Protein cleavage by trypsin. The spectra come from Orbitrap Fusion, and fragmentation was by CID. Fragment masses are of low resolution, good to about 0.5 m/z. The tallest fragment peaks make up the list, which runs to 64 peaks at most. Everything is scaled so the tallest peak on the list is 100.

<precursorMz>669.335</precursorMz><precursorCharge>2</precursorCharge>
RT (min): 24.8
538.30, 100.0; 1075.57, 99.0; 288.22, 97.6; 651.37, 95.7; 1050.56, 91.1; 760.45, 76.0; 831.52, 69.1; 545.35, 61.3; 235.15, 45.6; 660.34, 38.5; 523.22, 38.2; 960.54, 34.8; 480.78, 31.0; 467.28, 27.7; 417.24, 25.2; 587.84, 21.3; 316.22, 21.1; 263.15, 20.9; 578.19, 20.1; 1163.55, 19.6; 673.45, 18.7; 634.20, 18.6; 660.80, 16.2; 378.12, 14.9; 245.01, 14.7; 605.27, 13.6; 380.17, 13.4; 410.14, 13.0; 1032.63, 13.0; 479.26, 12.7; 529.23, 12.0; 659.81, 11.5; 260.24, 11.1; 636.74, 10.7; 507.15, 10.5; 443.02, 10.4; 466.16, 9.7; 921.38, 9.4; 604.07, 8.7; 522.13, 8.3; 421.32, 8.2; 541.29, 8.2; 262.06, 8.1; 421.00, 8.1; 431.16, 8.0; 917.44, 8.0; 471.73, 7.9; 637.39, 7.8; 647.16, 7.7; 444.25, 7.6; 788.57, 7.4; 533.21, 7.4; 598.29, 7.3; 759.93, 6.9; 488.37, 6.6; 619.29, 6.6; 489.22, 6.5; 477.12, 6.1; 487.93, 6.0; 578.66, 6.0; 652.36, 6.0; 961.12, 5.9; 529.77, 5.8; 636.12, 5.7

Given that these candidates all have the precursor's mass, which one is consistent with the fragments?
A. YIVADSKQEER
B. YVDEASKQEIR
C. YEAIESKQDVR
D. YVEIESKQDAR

B.

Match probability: 99%
Explained peaks: a2 = 235.15, b2 = 263.15, y2 = 288.22, b3 = 378.12, y3 = 417.24, y8-H2O(2+) = 471.73, a4 = 479.26, y8(2+) = 480.78, b4 = 507.15, y9(2+) = 538.30, y4 = 545.35, b5 = 578.19, y10(2+) = 587.84, a6 = 637.39, b6-H2O = 647.16, precursor-H2O(2+) = 660.34, y5 = 673.45, y6 = 760.45, y7 = 831.52, b8 = 921.38, y8 = 960.54, b9 = 1050.56, y9 = 1075.57, b10 = 1163.55